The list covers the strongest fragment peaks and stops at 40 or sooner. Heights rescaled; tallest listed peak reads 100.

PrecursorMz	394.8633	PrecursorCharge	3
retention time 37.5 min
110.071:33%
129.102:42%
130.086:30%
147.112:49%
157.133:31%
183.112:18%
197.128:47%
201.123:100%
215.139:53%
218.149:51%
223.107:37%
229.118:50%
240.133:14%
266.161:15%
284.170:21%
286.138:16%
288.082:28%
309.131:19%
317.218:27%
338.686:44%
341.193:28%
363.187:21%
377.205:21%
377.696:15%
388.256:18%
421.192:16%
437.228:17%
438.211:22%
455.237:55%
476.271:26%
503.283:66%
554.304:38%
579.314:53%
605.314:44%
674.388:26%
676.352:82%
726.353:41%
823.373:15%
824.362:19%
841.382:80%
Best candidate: VELDGDVNGHK (confidence 99%)
PTMs: none; Theoretical neutral mass: 1181.5677 Da; Backbone bonds with an ion: 8 of 10; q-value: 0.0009; Organism: Aequorea victoria; Neutral mass: 1181.568 Da; Order taken from the database: V1-E2, G5-D6
Fragment annotation: 110.07 immonium H, 129.10 y1-H2O, 130.09 y1-NH3, 147.11 y1, 201.12 a2, 229.12 b2, 266.16 y2-H2O, 284.17 y2, 286.14 int. LDG, 288.08 int. DGD, 309.13 int. NGH, 341.19 y3, 421.19 y8(2+), 437.23 y4-H2O, 438.21 y4-NH3, 455.24 y4, 554.30 y5, 726.35 y7, 823.37 y8-H2O, 841.38 y8

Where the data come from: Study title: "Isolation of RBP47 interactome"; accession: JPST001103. The biological material was derived from Arabidopsis thaliana. Leaf extracts immunoprecipitated with anti-GFP magnetic beads (µMACS), on-bead trypsin digestion, stage-tip desalting; nanoLC C18 (Waters BEH, 25 cm) on Orbitrap Eclipse, DDA HCD, label-free iBAQ quantification in MaxQuant. Sample conditions: material: leaf; extract: anti-GFP immunoprecipitate, on-bead tryptic digest. Protein digestion was performed with trypsin.